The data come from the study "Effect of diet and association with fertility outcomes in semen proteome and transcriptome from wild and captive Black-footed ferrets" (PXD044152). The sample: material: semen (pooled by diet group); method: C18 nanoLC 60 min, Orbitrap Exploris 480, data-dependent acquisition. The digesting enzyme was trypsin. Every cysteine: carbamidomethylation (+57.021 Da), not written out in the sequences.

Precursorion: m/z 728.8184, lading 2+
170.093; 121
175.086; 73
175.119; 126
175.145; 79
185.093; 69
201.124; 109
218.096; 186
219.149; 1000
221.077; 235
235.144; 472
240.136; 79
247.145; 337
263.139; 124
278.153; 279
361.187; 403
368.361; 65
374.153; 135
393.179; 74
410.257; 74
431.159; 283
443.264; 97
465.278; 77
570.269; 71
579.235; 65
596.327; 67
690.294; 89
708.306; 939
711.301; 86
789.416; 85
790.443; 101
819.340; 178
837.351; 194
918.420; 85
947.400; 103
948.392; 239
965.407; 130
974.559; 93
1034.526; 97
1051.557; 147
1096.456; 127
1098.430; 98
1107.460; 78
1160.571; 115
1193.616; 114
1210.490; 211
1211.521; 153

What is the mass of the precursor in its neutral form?
1455.622 Da = 2 × (m/z − 1.00728).

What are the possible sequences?
* FVNMQEPSMDMK	confident

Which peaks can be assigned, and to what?
185.093: int PS, 219.149: a2, 247.145: b2, 278.153: y2, 361.187: b3, 393.179: y3, 431.159: int PSMD, 690.294: y6-H2O, 708.306: y6, 819.340: y7-H2O, 837.351: y7, 947.400: y8-H2O, 965.407: y8, 1096.456: y9, 1210.490: y10

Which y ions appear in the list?
y2, y3, y6, y7, y8, y9 and y10.